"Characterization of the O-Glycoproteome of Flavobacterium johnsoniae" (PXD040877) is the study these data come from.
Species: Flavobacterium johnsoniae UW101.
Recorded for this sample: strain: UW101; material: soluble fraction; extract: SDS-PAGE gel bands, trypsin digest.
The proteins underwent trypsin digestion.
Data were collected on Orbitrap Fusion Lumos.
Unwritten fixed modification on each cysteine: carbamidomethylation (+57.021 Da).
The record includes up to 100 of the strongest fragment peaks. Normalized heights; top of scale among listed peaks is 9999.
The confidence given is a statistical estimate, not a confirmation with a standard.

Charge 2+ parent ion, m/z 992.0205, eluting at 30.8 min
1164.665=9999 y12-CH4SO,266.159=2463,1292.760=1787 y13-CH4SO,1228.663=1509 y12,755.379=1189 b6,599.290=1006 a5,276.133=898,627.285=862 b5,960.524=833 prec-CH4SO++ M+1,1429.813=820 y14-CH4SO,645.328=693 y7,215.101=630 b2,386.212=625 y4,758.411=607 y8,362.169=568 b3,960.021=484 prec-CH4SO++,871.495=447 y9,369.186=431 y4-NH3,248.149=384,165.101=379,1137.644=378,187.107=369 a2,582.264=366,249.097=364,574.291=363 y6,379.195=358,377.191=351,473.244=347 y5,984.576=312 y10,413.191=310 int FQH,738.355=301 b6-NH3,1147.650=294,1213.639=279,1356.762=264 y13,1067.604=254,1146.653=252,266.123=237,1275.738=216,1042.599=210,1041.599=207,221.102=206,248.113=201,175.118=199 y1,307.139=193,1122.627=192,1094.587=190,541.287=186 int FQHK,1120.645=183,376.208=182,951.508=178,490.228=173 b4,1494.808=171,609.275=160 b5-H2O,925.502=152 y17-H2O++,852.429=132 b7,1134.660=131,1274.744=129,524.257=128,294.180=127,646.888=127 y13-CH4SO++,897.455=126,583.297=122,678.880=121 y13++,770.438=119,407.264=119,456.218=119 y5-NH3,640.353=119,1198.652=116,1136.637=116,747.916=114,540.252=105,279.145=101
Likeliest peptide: DVFQHKPM[Oxidation]LLLATSPGGR
Probability: 99%
Molecular formula: C88H143N25O25S
Precursor error: -7.2 ppm
Backbone bonds with an ion: 14 of 17
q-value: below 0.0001
Protein: NADPH-dependent FMN reductase (Fjoh_2470, A5FH23)
Precursor neutral mass: 1982.026 Da
Order not fixed by the main ion series: D1-V2, P15-G17